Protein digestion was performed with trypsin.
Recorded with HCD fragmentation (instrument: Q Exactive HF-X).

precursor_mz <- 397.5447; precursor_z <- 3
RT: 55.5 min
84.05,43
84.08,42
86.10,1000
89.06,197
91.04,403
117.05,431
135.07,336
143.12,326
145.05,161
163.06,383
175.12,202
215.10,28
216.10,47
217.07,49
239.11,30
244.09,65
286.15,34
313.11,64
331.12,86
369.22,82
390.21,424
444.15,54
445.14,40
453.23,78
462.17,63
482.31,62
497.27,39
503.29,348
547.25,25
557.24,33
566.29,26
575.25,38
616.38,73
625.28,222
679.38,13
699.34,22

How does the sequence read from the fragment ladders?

The uncharged mass of the precursor at m/z 397.5447 (3+) is 1189.612 Da.

Stepping through the y ions from the C-terminus, beginning from water plus a proton (19.018):
y1 175.12: +156.10 = R
y3 390.21: +215.09 = possibly N + T, or Q + S
y4 503.29: +113.08 = L/I
y5 616.38: +113.09 = L/I
Spacing between the final y ion and MH+: 574.24 = a stretch that the mass alone does not identify

Reading the b ions from the N-terminus, with a proton (1.007) as the start:
b2 244.09: +243.08 = possibly D + Q, or E + N, or G + W
b3 331.12: +87.03 = S
b4 462.17: +131.05 = M
b5 575.25: +113.08 = L/I

Putting the steps together: {243.08}SMLLL{215.09}R. This is not a full sequence. L is written for L/I.

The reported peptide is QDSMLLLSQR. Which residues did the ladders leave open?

243.08 Da is QD, whose residues add up to 243.086.
215.09 Da is SQ, whose residues add up to 215.091.
The peptide's calculated mass is 1189.613 Da.

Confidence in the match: 99%
Annotation:
mz,ion
86.10,imm L/I
390.21,y_3
503.29,y_4
175.12,y_1
331.12,b_3
616.38,y_5
244.09,b_2
313.11,b_3-H2O
462.17,b_4
444.15,b_4-H2O
216.10,a_2
84.05,imm Q-NH3
445.14,b_4-NH3
575.25,b_5
286.15,y_2-NH3
557.24,b_5-H2O
547.25,a_5